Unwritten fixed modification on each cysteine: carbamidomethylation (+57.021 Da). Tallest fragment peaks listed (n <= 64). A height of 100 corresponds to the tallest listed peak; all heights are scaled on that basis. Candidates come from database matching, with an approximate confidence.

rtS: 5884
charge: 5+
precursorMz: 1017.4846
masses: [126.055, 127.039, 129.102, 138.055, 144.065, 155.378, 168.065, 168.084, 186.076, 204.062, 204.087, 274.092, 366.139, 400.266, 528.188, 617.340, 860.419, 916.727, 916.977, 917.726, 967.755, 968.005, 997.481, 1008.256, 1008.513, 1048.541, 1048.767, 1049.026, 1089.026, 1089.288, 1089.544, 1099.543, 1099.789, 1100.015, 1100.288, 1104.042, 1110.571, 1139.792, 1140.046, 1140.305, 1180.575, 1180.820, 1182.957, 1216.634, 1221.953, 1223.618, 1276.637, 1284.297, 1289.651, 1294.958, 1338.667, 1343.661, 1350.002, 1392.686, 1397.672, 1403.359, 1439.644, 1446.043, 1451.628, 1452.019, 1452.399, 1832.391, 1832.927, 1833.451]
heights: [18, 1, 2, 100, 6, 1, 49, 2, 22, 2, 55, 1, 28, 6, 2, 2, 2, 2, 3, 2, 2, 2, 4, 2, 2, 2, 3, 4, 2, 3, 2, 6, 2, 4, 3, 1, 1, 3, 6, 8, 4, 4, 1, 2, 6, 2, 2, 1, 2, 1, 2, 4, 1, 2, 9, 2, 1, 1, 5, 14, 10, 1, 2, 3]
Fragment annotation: none made
Leading candidate: unknown
Measured neutral mass: 5082.387 Da

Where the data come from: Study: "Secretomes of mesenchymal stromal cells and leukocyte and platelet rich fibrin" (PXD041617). Species of origin: Homo sapiens. Sample conditions: material: L-PRF conditioned medium; extract: conditioned medium, 3 kDa ultrafiltration. Cleaved with trypsin. The mass spectrometer used was LTQ Orbitrap Elite, with HCD as the fragmentation method.